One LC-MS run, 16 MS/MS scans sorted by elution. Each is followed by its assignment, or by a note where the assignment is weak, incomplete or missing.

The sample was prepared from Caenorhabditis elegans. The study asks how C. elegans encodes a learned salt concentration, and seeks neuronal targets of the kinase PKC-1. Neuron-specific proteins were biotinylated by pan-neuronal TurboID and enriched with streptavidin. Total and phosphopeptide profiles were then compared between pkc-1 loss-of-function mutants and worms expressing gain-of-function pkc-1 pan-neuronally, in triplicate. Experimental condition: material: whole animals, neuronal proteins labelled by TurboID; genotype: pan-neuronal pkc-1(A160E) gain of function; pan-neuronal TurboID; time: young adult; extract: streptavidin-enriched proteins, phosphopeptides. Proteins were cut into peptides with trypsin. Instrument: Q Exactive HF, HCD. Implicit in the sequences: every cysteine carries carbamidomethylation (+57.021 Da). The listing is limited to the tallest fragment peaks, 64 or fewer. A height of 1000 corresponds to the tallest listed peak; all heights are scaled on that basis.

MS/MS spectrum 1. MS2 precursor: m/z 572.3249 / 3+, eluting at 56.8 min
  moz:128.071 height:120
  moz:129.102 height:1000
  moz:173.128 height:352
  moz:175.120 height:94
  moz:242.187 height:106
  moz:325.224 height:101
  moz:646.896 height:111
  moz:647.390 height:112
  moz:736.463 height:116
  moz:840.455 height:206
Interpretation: KLT(ph)PVKKPAQTPAQK [60%]
Ion assignments: 840.455 [y8] | 646.896 [y12++] | 242.187 [b2] | 129.102 [y1-H2O] | 325.224 [b3-H3PO4]

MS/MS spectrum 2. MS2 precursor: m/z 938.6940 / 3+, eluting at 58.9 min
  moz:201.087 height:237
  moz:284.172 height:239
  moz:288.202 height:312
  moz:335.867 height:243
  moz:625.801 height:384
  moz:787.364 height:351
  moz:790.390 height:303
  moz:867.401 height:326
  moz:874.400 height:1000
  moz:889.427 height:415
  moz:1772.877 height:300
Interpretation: AELNGHVS(ph)PSNS(ph)DDNNESSSNSQHK [25%]; alternatively AELNGHVS(ph)PS(ph)NSDDNNESSSNSQHK [25%]
Same sequence; the site is what is uncertain.
Ion assignments (first sequence): 284.172 [y2] | 787.364 [y7] | 874.400 [y8] | 201.087 [b2] | 790.390 [b8-H3PO4]

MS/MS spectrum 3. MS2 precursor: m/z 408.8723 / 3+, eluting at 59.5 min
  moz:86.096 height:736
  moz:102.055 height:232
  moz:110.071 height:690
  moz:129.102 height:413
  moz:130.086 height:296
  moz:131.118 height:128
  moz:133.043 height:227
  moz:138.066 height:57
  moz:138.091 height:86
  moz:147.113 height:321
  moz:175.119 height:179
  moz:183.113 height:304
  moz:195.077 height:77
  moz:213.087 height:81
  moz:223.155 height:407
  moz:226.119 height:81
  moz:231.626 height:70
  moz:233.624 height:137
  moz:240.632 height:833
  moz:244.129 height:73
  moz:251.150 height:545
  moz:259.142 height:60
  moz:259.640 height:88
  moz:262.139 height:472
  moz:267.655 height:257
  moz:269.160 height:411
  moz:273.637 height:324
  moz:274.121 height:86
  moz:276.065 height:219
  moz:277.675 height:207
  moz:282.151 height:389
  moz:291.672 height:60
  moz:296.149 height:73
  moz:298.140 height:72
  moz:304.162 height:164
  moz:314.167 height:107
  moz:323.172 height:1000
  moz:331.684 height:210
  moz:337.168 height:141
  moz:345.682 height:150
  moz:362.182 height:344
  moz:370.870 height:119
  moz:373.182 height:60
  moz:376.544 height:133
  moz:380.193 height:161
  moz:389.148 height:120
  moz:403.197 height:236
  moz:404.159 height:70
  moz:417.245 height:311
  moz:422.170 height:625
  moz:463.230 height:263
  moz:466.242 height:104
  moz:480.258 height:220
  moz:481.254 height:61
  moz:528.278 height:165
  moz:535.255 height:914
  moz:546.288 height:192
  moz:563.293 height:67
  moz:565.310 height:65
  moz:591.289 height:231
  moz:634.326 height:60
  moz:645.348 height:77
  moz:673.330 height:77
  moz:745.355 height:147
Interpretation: unknown

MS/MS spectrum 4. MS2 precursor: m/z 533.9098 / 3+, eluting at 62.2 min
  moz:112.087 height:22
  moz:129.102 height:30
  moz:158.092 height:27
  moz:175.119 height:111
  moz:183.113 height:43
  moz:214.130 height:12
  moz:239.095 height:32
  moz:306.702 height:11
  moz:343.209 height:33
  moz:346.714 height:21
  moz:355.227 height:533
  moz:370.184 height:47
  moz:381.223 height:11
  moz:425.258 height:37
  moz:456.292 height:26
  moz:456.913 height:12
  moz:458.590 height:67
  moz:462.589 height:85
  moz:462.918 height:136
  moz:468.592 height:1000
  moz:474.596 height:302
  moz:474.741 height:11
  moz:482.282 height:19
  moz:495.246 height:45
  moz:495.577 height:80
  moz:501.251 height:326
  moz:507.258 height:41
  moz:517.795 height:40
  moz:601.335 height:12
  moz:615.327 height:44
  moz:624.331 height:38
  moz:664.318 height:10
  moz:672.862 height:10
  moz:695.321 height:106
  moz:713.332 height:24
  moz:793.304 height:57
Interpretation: unassigned

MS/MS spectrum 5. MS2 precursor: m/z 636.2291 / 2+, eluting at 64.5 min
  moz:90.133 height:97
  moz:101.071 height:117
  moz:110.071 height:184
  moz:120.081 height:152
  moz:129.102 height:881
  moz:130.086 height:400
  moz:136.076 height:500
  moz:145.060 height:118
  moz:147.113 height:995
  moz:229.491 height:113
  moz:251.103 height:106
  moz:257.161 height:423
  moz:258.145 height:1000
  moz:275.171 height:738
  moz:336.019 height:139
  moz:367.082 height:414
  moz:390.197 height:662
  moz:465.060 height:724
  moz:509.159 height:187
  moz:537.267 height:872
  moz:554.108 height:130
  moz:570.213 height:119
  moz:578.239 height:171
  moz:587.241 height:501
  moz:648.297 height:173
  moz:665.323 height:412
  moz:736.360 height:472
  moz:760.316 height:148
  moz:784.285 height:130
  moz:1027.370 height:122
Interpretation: no reliable match

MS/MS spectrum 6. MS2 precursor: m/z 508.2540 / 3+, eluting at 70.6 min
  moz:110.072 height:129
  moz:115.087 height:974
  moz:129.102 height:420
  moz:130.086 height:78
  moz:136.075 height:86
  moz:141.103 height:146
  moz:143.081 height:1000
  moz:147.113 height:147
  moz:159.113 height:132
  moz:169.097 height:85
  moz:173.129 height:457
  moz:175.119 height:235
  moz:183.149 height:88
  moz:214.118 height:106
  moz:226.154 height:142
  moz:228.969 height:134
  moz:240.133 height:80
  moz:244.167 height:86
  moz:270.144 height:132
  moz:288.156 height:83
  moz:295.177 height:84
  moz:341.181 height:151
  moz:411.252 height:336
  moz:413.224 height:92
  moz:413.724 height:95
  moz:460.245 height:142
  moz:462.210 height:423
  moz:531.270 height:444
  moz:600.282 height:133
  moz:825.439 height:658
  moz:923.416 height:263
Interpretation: AAASVTVPKS(ph)PMQR [85%]
Chemical formula: C61H108N19O22PS | From protein: La-related protein 1 (larp-1, D5MCN2) | Organism: Caenorhabditis elegans | Order not fixed by the main ion series: S4-V7, P8-S10, P11-Q13
Ion assignments: 175.119 [y1] | 531.270 [y4] | 923.416 [y7] | 462.210 [y7++] | 143.081 [b2] | 214.118 [b3] | 825.439 [y7-H3PO4] | 413.224 [y7-H3PO4++] | 115.087 [a2] | 226.154 [internal-PK] | 270.144 [internal-SVT-H2O] | 288.156 [internal-SVT] | 413.724 [y7-H3PO4++ isotope]

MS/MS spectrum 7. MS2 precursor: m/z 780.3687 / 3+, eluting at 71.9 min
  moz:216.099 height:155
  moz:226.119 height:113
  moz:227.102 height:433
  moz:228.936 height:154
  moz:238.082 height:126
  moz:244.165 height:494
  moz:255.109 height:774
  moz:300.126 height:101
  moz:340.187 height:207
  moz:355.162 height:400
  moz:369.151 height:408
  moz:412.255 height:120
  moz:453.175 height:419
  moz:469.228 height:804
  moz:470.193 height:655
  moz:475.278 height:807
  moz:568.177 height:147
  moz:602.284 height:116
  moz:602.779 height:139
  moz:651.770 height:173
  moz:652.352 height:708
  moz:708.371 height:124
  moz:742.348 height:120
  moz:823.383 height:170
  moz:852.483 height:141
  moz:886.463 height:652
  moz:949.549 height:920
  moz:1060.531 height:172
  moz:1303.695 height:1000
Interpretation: S(ph)ANNTPELEPGAEPPQKSPAPK [90%]
Chemical formula: C97H156N27O38P | From protein: Intersectin-1 (itsn-1, A0A0K3AS36) | Organism: Caenorhabditis elegans | Order not fixed by the main ion series: S1-T5, P6-E9, P10-E13, P15-S18, P19-A20, P21-K22
Ion assignments: 244.165 [y2] | 412.255 [y4] | 852.483 [y8] | 949.549 [y9] | 475.278 [y9++] | 1303.695 [y13] | 652.352 [y13++] | 886.463 [y17++] | 568.177 [b5] | 255.109 [b3-H3PO4] | 369.151 [b4-H3PO4] | 470.193 [b5-H3PO4] | 216.099 [internal-NT] | 226.119 [internal-PQ] | 227.102 [internal-PE] | 340.187 [internal-PEL] | 355.162 [internal-EPGA] | 469.228 [internal-PELE]

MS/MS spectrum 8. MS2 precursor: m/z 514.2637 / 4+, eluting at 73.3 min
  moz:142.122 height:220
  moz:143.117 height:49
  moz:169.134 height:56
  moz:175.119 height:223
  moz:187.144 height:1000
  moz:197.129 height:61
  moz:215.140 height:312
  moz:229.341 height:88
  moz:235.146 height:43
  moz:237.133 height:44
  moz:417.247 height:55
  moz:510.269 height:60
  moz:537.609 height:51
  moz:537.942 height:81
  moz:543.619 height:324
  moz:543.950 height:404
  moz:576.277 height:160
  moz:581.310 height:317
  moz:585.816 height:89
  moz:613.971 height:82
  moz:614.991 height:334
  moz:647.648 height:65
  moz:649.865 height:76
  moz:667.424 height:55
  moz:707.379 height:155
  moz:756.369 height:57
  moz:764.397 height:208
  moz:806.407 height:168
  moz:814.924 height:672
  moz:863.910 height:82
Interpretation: unknown

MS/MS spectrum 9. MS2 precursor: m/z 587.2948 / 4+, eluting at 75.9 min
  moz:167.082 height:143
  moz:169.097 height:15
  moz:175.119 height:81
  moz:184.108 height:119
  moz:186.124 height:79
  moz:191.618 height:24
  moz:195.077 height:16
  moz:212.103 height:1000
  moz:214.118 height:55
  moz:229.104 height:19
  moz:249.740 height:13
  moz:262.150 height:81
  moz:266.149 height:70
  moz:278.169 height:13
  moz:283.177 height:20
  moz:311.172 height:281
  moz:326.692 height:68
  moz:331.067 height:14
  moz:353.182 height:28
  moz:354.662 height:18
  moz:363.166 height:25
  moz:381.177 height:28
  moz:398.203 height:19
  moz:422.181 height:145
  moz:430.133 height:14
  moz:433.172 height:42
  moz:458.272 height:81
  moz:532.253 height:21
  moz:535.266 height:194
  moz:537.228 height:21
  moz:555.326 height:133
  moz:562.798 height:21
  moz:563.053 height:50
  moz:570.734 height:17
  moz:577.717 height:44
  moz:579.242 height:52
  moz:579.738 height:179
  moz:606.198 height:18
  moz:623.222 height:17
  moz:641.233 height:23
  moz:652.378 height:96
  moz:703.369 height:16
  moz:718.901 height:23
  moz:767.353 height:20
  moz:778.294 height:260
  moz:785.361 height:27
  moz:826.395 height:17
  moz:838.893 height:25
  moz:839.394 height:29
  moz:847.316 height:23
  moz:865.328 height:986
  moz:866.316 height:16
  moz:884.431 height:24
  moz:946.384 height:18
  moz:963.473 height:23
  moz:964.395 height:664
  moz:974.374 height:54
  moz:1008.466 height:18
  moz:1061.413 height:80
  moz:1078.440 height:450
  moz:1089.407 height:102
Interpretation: no confident match

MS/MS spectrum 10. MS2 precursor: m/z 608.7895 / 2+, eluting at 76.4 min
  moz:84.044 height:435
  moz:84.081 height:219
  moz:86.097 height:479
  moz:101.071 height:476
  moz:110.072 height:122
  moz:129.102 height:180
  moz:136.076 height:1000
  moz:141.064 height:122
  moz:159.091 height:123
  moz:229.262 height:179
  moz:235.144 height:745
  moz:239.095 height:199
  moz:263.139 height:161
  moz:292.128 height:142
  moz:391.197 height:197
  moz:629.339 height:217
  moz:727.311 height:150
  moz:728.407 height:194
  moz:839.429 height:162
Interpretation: VYQVSIRAS(ph)N [45%]; alternatively VYQVS(ph)IRASN [30%]
Same sequence; the site is what is uncertain.
Ion assignments (first sequence): 727.311 [y6] | 263.139 [b2] | 391.197 [b3] | 629.339 [y6-H3PO4] | 728.407 [y7-H3PO4] | 235.144 [a2] | 292.128 [internal-YQ] | 84.044 [imm. Q-NH3] | 86.097 [imm. L/I] | 101.071 [imm. Q] | 136.076 [imm. Y]

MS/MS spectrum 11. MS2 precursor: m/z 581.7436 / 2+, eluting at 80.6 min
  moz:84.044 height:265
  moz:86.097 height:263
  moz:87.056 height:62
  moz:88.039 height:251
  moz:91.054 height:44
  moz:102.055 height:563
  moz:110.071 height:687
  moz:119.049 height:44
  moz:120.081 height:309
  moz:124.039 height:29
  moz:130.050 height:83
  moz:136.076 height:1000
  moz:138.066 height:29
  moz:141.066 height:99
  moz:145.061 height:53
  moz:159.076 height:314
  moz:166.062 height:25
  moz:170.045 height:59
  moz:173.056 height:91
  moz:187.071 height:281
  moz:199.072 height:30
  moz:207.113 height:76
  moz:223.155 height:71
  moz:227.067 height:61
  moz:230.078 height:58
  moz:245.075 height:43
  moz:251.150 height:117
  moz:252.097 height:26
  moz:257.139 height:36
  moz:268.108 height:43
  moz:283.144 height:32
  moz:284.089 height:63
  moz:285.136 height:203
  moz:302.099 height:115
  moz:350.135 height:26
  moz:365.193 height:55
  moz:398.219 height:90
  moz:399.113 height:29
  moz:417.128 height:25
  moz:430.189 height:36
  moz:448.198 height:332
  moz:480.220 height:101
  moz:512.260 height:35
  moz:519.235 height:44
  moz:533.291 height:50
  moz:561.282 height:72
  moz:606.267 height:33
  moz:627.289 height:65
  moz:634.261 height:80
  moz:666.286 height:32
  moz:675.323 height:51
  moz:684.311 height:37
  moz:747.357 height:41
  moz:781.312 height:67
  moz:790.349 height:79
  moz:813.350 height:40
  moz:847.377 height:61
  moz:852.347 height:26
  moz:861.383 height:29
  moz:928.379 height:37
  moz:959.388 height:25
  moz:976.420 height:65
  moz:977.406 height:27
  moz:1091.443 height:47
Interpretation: no peptide assigned

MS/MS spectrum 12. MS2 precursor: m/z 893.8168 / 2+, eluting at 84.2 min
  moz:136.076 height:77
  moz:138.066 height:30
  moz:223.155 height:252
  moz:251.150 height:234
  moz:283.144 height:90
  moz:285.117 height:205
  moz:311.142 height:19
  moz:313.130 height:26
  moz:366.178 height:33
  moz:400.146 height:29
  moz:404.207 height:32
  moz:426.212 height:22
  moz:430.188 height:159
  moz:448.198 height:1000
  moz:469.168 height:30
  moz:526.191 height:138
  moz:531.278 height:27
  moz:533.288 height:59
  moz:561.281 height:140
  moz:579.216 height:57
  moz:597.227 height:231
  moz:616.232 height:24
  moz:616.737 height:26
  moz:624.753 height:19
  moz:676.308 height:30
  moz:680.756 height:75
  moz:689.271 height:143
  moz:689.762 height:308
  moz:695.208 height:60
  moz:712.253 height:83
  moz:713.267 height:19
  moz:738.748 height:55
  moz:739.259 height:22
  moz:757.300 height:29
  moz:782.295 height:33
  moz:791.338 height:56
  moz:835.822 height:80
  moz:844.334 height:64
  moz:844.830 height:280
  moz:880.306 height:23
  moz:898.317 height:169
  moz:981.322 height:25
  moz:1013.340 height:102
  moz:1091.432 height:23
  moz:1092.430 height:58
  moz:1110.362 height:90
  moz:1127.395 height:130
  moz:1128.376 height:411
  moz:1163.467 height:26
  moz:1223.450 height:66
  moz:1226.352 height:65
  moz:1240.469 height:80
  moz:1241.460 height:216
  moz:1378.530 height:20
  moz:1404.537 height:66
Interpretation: unknown

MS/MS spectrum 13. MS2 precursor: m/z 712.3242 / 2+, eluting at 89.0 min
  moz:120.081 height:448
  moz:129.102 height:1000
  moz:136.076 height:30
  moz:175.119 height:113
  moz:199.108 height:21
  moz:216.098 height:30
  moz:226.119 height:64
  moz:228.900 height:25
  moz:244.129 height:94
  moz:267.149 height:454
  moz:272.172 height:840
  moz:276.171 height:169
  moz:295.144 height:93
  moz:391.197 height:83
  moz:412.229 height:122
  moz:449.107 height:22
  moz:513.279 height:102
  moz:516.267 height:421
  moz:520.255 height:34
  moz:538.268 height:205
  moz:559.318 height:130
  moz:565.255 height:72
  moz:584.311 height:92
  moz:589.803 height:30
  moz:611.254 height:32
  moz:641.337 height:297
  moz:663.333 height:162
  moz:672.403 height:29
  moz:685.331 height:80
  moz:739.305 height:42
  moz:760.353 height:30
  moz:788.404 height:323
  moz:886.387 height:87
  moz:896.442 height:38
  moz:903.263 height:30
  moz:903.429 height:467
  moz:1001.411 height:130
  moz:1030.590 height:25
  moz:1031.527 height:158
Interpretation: unidentified

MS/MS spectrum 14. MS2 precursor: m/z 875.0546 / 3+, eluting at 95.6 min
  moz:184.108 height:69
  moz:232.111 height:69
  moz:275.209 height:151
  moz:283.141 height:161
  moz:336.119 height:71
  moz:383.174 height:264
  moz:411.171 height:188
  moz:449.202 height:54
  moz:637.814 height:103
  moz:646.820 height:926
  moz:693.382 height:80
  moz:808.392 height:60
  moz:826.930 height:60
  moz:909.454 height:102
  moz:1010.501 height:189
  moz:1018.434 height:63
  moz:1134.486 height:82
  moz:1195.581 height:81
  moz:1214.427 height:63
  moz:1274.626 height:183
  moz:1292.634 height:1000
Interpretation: QMS(ph)VEELDYGVPGQTTDTTTDKK [75%]; alternatively QMSVEELDY(ph)GVPGQTTDTTTDKK [15%]
Same sequence; the site is what is uncertain.
From protein: Nucleolar protein 16 (CELE_F49E2.5, A0A4V0IKJ7) | Organism: Caenorhabditis elegans
Ion assignments (first sequence): 275.209 [y2] | 693.382 [y6] | 909.454 [y8] | 1010.501 [y9] | 1195.581 [y11] | 1292.634 [y12] | 646.820 [y12++] | 1274.626 [y12-H2O] | 637.814 [y12-H2O++] | 1134.486 [b10-H3PO4] | 232.111 [a2] | 283.141 [internal-PGQ] | 336.119 [internal-DYG] | 449.202 [internal-LDYG]

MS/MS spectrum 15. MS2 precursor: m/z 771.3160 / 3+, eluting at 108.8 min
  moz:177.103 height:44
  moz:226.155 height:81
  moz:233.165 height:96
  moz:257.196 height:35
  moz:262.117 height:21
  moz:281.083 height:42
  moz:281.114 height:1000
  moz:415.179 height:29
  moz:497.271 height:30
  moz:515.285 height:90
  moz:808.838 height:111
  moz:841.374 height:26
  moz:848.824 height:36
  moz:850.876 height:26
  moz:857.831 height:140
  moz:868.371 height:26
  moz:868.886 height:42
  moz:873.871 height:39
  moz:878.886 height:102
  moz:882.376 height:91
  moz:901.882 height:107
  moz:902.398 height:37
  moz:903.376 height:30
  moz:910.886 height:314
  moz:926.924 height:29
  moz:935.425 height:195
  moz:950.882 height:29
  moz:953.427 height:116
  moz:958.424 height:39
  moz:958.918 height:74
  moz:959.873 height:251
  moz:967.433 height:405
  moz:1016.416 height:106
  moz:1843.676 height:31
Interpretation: unidentified

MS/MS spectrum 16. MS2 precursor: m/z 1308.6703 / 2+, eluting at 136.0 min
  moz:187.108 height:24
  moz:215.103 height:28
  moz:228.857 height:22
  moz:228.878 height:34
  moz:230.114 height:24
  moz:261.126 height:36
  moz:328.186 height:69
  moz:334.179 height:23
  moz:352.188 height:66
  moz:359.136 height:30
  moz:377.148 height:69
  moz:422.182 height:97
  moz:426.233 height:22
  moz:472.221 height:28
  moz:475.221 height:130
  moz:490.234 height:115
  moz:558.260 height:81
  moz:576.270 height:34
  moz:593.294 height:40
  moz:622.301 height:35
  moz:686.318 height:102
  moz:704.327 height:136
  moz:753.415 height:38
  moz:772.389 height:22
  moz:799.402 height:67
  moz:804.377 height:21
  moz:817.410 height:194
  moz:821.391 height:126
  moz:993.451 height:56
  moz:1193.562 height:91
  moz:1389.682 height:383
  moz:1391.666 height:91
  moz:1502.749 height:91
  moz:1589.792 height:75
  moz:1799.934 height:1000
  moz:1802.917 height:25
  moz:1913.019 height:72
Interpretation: no peptide assigned